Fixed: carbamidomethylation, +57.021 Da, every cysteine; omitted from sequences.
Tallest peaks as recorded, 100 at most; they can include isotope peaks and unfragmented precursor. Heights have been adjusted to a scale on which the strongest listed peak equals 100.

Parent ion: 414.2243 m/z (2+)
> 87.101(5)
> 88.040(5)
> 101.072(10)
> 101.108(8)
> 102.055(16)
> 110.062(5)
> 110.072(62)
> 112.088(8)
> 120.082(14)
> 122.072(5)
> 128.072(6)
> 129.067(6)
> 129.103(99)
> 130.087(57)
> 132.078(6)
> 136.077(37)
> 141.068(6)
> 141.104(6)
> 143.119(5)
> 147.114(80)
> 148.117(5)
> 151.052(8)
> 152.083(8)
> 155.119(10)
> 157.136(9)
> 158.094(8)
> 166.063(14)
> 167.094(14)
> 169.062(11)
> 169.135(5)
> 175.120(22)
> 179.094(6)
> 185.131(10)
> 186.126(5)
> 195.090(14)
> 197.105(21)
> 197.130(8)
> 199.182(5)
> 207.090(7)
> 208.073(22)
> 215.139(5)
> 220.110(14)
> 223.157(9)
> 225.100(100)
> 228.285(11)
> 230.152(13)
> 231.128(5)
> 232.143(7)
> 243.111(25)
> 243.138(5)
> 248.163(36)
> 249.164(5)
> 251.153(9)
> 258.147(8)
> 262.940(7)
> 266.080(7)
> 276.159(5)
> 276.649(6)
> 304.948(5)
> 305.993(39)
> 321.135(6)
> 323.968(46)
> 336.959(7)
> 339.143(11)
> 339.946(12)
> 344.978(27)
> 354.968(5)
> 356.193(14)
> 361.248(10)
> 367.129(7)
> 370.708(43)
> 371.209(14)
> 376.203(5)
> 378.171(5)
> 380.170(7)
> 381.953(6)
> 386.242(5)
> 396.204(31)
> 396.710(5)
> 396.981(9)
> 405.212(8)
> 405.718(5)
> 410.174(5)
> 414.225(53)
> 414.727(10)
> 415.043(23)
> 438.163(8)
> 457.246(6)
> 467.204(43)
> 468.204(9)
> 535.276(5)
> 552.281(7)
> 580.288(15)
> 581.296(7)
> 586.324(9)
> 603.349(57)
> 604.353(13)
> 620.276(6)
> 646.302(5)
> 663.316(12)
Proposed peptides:
  SHNQLTK (prob. 99%)
Modified residues: none | Chemical formula: C34H58N12O12 | Share of listed intensity explained: 56% | Bonds covered: 6 of 6 | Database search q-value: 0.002 | From protein: Uncharacterized protein (A0A8R1WG48) | Residues: 556-562 | Precursor neutral mass: 826.434 Da | Residues the ladder does not order: none
Fragment assignments:
  101.072 Imm-Q
  101.108 Imm-K
  110.072 Imm-H
  129.103 y1-H2O+
  130.087 y1-NH3+
  147.114 y1+
  148.117 y1+ M+1
  197.105 a2+
  197.130 internal LT-H2O
  207.090 b2-H2O+
  215.139 internal LT
  225.100 b2+
  230.152 y2-H2O+
  243.111 internal NQ
  248.163 y2+
  249.164 y2+ M+1
  321.135 b3-H2O+
  339.143 b3+
  356.193 internal NQL
  361.248 y3+
  370.708 y6++
  371.209 y6++ M+1
  380.170 internal HNQ
  414.225 parent++
  414.727 parent++ M+1
  457.246 internal NQLT
  467.204 b4+
  468.204 b4+ M+1
  580.288 b5+
  581.296 b5+ M+1
  586.324 y5-NH3+
  603.349 y5+
  604.353 y5+ M+1

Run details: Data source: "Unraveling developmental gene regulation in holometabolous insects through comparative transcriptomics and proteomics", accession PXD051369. The sample was obtained from Bombyx mori. The enzyme used for digestion was trypsin. The instrument was Orbitrap Exploris 480, and the fragmentation method was HCD.